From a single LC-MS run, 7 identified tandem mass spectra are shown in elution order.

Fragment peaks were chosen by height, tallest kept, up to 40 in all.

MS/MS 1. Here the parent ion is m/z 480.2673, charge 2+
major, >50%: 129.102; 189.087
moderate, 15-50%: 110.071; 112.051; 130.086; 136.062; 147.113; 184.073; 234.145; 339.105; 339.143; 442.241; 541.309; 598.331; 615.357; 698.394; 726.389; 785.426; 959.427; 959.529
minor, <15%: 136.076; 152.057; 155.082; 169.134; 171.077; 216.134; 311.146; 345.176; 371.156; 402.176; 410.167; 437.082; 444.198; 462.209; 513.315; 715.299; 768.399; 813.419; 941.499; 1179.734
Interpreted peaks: y1 +K = 147.11 | y2 +S = 234.15 | b4 = 442.24 | b5 +V = 541.31 | b6 +G = 598.33 | b7 +Q = 726.39 | b8 +S = 813.42 | y1-H2O = 129.10 | y1-NH3 = 130.09 | y2-H2O = 216.13 | y3-NH3 = 345.18 | a5 = 513.32 | a7 = 698.39 | a8 = 785.43 | precursor = 959.53
Top hit: RVGEVGQSK
ID confidence: very strong, 99%
Elemental formula: C39H70N14O14
Explained intensity: 47%
Organism: Homo sapiens

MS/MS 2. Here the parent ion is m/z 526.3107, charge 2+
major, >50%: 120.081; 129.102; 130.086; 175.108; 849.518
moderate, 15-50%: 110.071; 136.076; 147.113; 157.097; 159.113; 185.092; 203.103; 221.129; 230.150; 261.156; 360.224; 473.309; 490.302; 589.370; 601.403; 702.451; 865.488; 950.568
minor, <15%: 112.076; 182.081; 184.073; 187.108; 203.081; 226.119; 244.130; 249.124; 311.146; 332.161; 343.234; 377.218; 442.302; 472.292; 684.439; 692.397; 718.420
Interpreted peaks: y1 +K = 147.11 | y2 +N = 261.16 | y3 +V = 360.22 | y4 +I = 473.31 | y5 +K = 601.40 | y6 +T = 702.45 | y7 +F = 849.52 | y8 +T = 950.57 | b2 +TT = 203.10 | b6 = 692.40 | y1-H2O = 129.10 | y1-NH3 = 130.09 | y2-NH3 = 244.13 | y6-H2O = 684.44 | b2-H2O = 185.09 | b3-H2O = 332.16 | a2 = 175.11 | internal-TF-CO = 221.13 | internal-TK = 230.15 | internal-TF = 249.12 | internal-TKI = 343.23 | internal-FTK = 377.22 | internal-TKIV = 442.30 | internal-FTKI = 490.30 | immonium F = 120.08
Top hit: TTFTKIVNK
ID confidence: very strong, 99%
Elemental formula: C48H82N12O14
Explained intensity: 79%
Organism: Homo sapiens

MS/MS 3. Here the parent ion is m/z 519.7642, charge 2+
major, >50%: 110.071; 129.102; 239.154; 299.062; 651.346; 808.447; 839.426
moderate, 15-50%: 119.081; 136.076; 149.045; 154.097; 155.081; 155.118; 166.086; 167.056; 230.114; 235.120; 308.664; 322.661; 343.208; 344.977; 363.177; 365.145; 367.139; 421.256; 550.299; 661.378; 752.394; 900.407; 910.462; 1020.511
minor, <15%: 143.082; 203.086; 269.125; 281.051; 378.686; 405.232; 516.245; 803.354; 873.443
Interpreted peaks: y1 +F = 166.09 | y3 +RV = 421.26 | y4 +E = 550.30 | y5 +T = 651.35 | y6 +T = 752.39 | y7 +S = 839.43 | y8 +A = 910.46 | b8 = 873.44 | b3-H2O = 269.13 | b7-H2O²⁺ = 378.69
Top hit: QASTTERVF
ID confidence: very strong, 99%
Elemental formula: C44H71N13O16
Explained intensity: 27%
Organism: Homo sapiens

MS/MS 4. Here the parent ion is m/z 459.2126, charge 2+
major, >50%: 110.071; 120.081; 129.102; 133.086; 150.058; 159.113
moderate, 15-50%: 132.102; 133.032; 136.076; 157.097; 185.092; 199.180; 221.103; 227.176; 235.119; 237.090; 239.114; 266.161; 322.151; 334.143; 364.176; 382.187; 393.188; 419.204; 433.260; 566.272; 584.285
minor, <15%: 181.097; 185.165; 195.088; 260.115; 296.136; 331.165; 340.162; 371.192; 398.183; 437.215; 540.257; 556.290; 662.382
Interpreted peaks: y1 +M = 150.06 | y2 +S = 237.09 | y3 +P = 334.14 | b3 +FPH = 382.19 | b5 +TT = 584.29 | b3-H2O = 364.18 | b5-H2O = 566.27 | a5 = 556.29 | internal-HTT-H2O = 322.15 | internal-HTT = 340.16 | internal-PHTT = 437.22 | immonium H = 110.07 | immonium F = 120.08
Top hit: FPHTTPSM
ID confidence: strong, 95%
Elemental formula: C41H60N10O12S
Explained intensity: 41%
Organism: Homo sapiens

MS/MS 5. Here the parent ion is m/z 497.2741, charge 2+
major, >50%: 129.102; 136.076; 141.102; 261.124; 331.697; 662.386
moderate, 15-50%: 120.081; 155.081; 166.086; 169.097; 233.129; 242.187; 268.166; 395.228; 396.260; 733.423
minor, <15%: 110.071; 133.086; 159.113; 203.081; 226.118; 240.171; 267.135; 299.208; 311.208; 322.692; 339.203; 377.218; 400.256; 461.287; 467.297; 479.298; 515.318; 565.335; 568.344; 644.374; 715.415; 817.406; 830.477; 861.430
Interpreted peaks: y1 +F = 166.09 | y2 +T = 267.14 | y3 +K = 395.23 | y5 +GL = 565.34 | y6 +P = 662.39 | y6²⁺ = 331.70 | y7 +A = 733.42 | y8 +P = 830.48 | b2 +YP = 261.12 | y3-H2O = 377.22 | y6-H2O = 644.37 | y6-H2O²⁺ = 322.69 | y7-H2O = 715.42 | a2 = 233.13 | internal-PA-CO = 141.10 | internal-PG = 155.08 | internal-PA = 169.10 | internal-APG = 226.12 | internal-LK = 242.19 | internal-PGL = 268.17 | internal-GLK = 299.21 | internal-APGL = 339.20 | internal-PGLK = 396.26 | internal-GLKT = 400.26 | immonium F = 120.08 | immonium Y = 136.08
Top hit: YPAPGLKTF
ID confidence: very strong, 99%
Elemental formula: C49H72N10O12
Explained intensity: 80%
Organism: Homo sapiens

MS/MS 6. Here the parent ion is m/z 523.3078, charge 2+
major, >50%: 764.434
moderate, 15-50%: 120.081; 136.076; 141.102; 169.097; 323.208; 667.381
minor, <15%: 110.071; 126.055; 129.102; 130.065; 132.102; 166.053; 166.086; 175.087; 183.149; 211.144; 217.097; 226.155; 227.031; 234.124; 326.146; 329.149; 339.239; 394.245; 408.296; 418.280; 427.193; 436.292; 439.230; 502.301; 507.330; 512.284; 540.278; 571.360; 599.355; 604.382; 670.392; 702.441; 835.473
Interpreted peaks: y1 +F = 166.09 | y2 +Y = 329.15 | y5 +PKI = 667.38 | y6 +P = 764.43 | y7 +A = 835.47 | b2 +LP = 211.14 | b6 = 604.38 | a2 = 183.15 | internal-PA-CO = 141.10 | internal-PA = 169.10 | internal-PK = 226.16 | internal-PPK = 323.21 | internal-PKI = 339.24 | internal-APPK = 394.25 | internal-PPKI = 436.29 | internal-PKIY = 502.30 | internal-PPKIY = 599.36 | immonium F = 120.08 | immonium Y = 136.08
Top hit: LPAPPKIYF
ID confidence: very strong, 99%
Elemental formula: C54H80N10O11
Explained intensity: 74%
Organism: Homo sapiens

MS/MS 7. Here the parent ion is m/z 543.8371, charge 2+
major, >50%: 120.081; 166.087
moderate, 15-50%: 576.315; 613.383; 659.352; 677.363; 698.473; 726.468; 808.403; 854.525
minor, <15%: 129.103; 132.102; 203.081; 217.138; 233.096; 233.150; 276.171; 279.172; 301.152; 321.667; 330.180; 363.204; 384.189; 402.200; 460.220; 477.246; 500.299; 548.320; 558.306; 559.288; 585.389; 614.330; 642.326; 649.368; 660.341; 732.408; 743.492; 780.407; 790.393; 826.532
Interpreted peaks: y1 +L = 132.10 | y2 +T = 233.15 | b4 = 500.30 | b5 +L = 613.38 | b6 +L = 726.47 | b7 +Q = 854.53 | a5 = 585.39 | a6 = 698.47 | a7 = 826.53 | immonium F = 120.08
Top hit: FPRVLLQTL
ID confidence: very strong, 99%
Elemental formula: C52H87N13O12
Explained intensity: 41%
Organism: Homo sapiens
Probable second peptide in the scan: KFSNVTMLF, 2+, precursor 543.79. Ions: y1 = 166.09 | b2 = 276.17 | y2 = 279.17 | b3 = 363.20 | b4 = 477.25 | b5 = 576.32 | b6 = 677.36 | b7 = 808.40

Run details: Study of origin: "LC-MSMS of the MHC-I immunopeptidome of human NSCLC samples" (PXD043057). Organism of origin: Homo sapiens. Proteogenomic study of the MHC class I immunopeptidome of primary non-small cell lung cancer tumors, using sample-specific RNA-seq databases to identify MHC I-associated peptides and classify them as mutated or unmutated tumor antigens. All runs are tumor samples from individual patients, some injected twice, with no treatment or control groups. The sample: material: lung tumor tissue; clinical group: non-small cell lung carcinoma; extract: MHC class I immunoprecipitation (W6/32), eluted peptides. These peptides were analyzed without prior protease digestion. Note that the instrument was orbitrap.